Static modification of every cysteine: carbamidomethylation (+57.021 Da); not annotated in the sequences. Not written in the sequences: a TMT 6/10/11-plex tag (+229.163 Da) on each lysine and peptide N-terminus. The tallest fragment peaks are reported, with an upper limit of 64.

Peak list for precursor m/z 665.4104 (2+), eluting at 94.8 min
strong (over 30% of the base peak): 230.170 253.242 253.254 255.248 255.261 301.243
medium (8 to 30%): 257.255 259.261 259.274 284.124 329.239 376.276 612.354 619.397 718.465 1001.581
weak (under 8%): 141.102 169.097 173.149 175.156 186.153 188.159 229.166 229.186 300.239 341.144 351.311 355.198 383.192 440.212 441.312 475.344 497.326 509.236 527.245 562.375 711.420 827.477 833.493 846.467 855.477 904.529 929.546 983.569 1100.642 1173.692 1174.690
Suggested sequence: VPAN(deam)VGSVK (secure)
Mods: deamidation on N4
Mass error: -0.5 ppm
Cleavages seen: 8 of 8
Order not fixed by the main ion series: none
Peak annotations: 230.170 (tag ion), 284.124 (internal-PAN(deam)), 301.243 (a1), 329.239 (b1), 376.276 (y1), 383.192 (internal-PAN(deam)V), 440.212 (internal-PAN(deam)VG), 475.344 (y2), 497.326 (b3), 527.245 (internal-PAN(deam)VGS), 562.375 (y3), 612.354 (b4), 619.397 (y4), 711.420 (b5), 718.465 (y5), 827.477 (a7), 833.493 (y6), 855.477 (b7), 904.529 (y7), 983.569 (y8-18), 1001.581 (y8)

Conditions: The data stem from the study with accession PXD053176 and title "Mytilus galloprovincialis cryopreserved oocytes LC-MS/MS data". This one is from Mytilus galloprovincialis. Protein digestion was performed with trypsin. The peptides were measured on LTQ Orbitrap Elite.